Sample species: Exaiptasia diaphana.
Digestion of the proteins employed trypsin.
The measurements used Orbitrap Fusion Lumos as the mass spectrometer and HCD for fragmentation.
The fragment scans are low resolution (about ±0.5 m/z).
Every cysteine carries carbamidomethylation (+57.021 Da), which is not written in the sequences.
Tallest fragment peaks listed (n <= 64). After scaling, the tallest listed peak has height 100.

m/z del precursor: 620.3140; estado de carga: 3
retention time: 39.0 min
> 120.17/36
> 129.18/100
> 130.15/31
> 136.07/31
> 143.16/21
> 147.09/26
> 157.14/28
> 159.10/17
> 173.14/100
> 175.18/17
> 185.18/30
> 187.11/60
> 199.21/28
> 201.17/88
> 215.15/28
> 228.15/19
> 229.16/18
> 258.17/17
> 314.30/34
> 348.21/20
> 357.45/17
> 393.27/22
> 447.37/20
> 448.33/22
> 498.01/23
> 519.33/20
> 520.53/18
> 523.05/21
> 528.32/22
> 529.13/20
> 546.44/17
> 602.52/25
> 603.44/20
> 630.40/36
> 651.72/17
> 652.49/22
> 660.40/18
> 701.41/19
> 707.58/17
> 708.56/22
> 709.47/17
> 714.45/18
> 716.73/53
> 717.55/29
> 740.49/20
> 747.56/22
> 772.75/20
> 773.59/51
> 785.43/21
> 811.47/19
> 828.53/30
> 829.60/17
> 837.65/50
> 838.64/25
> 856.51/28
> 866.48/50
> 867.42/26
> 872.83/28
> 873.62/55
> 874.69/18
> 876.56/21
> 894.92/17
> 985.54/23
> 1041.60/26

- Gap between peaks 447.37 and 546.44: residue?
  The difference is 99.07, which corresponds to valine (V), residue mass 99.07.

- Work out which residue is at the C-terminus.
  K (lysine).

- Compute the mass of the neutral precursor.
  1857.920 Da, where the mass equals 3 times (m/z − 1.00728).

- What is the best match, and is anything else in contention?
  - SILLNNYDDAGHVVNSK (confidence 0.99)

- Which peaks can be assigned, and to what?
  y1-H2O = 129.18 | a2 = 173.14 | b2 = 201.17 | y13++ = 716.73 | y14++ = 773.59 | b3 = 314.30 | imm. Y = 136.07 | y1 = 147.09 | y10 = 1041.60 | b14-H2O++ = 747.56 | y5-H2O = 528.32 | y3 = 348.21 | y7 = 740.49 | y4 = 447.37 | y8 = 811.47 | y5 = 546.44